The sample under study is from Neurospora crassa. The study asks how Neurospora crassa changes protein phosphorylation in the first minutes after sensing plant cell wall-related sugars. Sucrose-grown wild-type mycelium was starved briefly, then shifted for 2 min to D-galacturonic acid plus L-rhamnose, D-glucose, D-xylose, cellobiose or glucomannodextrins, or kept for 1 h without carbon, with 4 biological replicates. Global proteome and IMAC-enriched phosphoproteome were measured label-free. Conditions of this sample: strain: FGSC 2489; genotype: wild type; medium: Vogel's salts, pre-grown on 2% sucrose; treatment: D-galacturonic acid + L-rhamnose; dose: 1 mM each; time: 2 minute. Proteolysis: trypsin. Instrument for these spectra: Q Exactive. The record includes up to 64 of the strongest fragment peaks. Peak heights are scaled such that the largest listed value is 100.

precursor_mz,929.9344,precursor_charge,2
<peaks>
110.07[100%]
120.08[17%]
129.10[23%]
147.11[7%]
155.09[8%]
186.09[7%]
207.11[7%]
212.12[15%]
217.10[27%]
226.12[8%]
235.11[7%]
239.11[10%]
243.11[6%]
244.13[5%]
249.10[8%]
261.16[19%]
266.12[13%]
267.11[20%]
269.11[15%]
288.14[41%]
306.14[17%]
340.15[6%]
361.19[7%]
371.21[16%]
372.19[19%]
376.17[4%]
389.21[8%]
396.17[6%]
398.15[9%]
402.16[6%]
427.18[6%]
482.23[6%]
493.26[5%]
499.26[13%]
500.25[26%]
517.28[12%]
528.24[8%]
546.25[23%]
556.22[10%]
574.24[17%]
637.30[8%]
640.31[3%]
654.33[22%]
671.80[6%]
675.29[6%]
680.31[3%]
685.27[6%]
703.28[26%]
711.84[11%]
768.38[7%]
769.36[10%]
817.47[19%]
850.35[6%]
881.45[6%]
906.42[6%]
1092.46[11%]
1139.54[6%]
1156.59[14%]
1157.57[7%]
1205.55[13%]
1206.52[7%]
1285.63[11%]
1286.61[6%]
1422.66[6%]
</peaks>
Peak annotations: 147.11 (y1), 261.16 (y2), 389.21 (y3), 517.28 (y4), 654.33 (y5), 881.45 (y7), 1156.59 (y9), 1285.63 (y10), 1422.66 (y11), 711.84 (y11(2+)), 235.11 (b2), 306.14 (b3), 574.24 (b5), 703.28 (b6), 850.35 (b7), 1092.46 (b9), 1205.55 (b10), 671.80 (b11(2+)), 129.10 (y1-H2O), 244.13 (y2-NH3), 371.21 (y3-H2O), 372.19 (y3-NH3), 499.26 (y4-H2O), 500.25 (y4-NH3), 637.30 (y5-NH3), 1139.54 (y9-NH3), 768.38 (y12-H2O(2+)), 217.10 (b2-H2O), 288.14 (b3-H2O), 556.22 (b5-H2O), 685.27 (b6-H2O), 207.11 (a2), 546.25 (a5), 239.11 (internal-HE-CO), 243.11 (internal-QN), 249.10 (internal-HE-H2O), 266.12 (internal-HQ), 267.11 (internal-HE), 269.11 (internal-MH), 340.15 (internal-AMH), 398.15 (internal-MHE), 427.18 (internal-SAMH), 110.07 (immonium H), 120.08 (immonium F)
Hits:
* FSAMHEFQNLHQQNK - 99%
Modifications: none; Formula: C81H119N25O24S; Precursor error: -2.0 ppm; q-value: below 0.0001; Protein match: Glycogen [starch] synthase (gsy-1, O93869); Position in protein: 273-287; Organism: Neurospora crassa; Residues whose order the peaks leave open: F1-S2